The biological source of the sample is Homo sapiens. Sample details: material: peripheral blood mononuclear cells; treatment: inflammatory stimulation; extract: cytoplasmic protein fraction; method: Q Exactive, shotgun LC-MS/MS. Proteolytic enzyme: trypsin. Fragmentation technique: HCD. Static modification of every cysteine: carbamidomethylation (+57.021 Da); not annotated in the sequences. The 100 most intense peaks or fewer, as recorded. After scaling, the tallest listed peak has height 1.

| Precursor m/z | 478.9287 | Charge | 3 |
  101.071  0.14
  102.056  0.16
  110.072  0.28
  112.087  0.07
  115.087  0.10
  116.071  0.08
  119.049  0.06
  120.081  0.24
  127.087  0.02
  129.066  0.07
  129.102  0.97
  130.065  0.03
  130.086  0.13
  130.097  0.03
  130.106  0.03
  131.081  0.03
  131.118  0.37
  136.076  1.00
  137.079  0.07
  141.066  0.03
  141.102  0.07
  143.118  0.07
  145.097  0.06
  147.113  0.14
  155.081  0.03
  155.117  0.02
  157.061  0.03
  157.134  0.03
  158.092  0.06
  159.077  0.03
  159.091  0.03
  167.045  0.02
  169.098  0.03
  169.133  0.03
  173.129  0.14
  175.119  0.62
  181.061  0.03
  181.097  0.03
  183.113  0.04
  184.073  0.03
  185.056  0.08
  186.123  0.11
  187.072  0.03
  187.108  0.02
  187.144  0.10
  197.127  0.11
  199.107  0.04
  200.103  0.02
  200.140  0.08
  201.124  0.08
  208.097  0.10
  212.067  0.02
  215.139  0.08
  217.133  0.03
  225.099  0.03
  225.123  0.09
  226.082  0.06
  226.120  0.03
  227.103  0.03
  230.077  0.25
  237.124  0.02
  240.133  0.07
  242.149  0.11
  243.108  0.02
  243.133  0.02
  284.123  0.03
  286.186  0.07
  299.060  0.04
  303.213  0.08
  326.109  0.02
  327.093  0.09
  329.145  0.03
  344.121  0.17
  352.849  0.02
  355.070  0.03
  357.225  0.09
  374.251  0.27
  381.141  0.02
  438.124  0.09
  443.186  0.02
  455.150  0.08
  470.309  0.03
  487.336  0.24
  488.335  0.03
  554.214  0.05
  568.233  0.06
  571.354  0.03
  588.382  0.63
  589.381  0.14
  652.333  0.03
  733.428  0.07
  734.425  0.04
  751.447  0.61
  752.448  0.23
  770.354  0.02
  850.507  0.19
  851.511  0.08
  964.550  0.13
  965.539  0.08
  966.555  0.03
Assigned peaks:
- y1+, 175.119
- y2+, 303.213
- y3+, 374.251
- y4+, 487.336
- y5+, 588.382
- y6+, 751.447
- y7+, 850.507
- y8+, 964.550
- b2+, 242.149
- y1-NH3+, 158.092
- y2-NH3+, 286.186
- y3-NH3+, 357.225
- y4-NH3+, 470.309
- y5-NH3+, 571.354
- y6-H2O+, 733.428
- y11-H2O++, 652.333
- b2-NH3+, 225.123
- b5-NH3+, 568.233
- TI-CO internal, 187.144
- TI-H2O internal, 197.127
- AK internal, 200.140
- TI internal, 215.139
- N[Deamidated]N internal, 230.077
- N[Deamidated]NN internal, 344.121
- N[Deamidated]NNV internal, 443.186
- imm. Q, 101.071
- imm. R-NH3, 112.087
- imm. Y, 136.076
- imm. Y 13C, 137.079
- y4+ 13C, 488.335
- y5+ 13C, 589.381
- y6-H2O+ 13C, 734.425
- y6+ 13C, 752.448
- y7+ 13C, 851.511
Leading candidate: LQN[Deamidated]NNVYTIAKR (about even, 40%); alternatively LQNNN[Deamidated]VYTIAKR (less likely, 35%); alternatively LQNN[Deamidated]NVYTIAKR (less likely, 20%)
Too few site-determining ions to place the modification firmly.
Protein match: AP-2 complex subunit beta (AP2B1, P63010)
Organism: Homo sapiens
Neutral mass: 1433.764 Da